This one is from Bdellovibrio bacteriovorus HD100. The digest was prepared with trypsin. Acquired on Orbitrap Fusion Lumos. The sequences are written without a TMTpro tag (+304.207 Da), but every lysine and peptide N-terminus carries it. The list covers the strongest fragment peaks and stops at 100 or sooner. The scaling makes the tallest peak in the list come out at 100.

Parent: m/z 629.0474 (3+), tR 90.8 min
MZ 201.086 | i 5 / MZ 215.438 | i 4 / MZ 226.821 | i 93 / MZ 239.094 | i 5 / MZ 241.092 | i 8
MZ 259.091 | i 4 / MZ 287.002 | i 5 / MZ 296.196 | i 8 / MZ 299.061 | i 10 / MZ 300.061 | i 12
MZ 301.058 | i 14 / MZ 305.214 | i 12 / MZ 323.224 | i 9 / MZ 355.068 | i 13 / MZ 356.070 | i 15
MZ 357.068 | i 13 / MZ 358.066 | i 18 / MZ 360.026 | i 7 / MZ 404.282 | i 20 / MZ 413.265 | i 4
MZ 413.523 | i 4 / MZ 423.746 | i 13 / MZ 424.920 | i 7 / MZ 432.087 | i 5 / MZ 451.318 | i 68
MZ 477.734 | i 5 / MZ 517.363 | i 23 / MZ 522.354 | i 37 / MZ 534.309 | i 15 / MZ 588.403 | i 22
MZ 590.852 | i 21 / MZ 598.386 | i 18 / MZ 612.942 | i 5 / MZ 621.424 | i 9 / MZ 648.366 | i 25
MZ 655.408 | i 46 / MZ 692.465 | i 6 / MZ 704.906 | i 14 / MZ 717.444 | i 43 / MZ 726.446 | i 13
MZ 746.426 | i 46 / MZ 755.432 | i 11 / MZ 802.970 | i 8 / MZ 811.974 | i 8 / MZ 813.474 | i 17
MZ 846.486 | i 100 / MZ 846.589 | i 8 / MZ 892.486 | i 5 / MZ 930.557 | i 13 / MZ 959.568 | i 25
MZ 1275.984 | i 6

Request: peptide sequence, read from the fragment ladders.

With m/z 629.0474 and charge 3+, the precursor has a neutral mass of 1884.120 Da.

y ladder (C-terminus first), start = water + proton (19.018):
y1 451.318: +432.300 = K(+304.21)
y2 598.386: +147.068 = F
y3 655.408: +57.022 = G
y4 726.446: +71.038 = A
y5 813.474: +87.028 = S
Remaining mass between the last y ion and MH+: 1071.65 = a gap, not read here

b series, N-terminal residue first, counted from a proton (1.007):
b1 404.282: +403.275 = V with the terminal +304.21
b2 517.363: +113.081 = L/I
b3 588.403: +71.040 = A
b4 717.444: +129.041 = E
b5 846.486: +129.042 = E
b6 959.568: +113.082 = L/I

b 959.568 plus y 813.474 differs from the neutral mass plus two protons by 113.09 = L/I

The match is the peptide VLAEELLSAGFK. Its calculated mass is 1884.122 Da. Telling L from I takes more than these masses.

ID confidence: high
What each peak is:
mz,ion
846.486,b5
451.318,y1
655.408,y3
717.444,b4
959.568,b6
517.363,b2
588.403,b3
404.282,b1
598.386,y2
813.474,y5
726.446,y4
305.214,whole tag
201.086,AE internal
259.091,EE internal